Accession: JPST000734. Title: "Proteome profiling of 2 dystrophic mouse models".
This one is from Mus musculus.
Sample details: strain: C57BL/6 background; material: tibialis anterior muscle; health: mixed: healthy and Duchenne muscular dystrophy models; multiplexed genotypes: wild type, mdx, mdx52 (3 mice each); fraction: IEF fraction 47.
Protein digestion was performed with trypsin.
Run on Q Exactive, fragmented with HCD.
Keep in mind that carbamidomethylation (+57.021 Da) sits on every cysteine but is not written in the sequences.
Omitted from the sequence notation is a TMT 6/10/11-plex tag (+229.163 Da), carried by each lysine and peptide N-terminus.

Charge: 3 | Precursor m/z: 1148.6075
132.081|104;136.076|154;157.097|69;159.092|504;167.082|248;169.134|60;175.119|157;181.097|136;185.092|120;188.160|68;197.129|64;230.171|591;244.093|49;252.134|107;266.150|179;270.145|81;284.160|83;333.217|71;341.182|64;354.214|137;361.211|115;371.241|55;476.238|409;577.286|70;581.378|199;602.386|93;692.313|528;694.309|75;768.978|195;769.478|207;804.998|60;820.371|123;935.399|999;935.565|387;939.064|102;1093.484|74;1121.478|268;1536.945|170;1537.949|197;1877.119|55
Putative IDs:
1. MDTDQDWPSVYPTAAPFKPSAVPLPVR - 99%
Mods: only the fixed ones
Monoisotopic mass: 3442.8001 Da
Explained intensity: 94%
Cleavages seen: 13 of 26
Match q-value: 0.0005
Source protein: Small ribosomal subunit protein mS35 (Mrps35, Q8BJZ4)
Taxon: Mus musculus
Precursor neutral mass: 3442.801 Da
Ions assigned:
136.076 imm Y
157.097 int. PS-CO
159.092 imm W
167.082 int. PS-H2O
169.134 int. VP-CO
175.119 y1
185.092 int. PS
197.129 int. VP
230.171 whole tag
244.093 int. DQ
252.134 int. PTA-H2O
266.150 int. PSV-H2O
270.145 int. PTA
284.160 int. PSV
333.217 a1
341.182 int. PTAA
354.214 y3-NH3
361.211 b1
371.241 y3
476.238 b2
577.286 b3
581.378 y5
602.386 int. PFK
692.313 b4
768.978 y12++
769.478 y12++ iso1
820.371 b5
935.399 b6
935.565 y9
939.064 y16++
1093.484 a7
1121.478 b7
1536.945 y12
1537.949 y12 iso1
1877.119 y16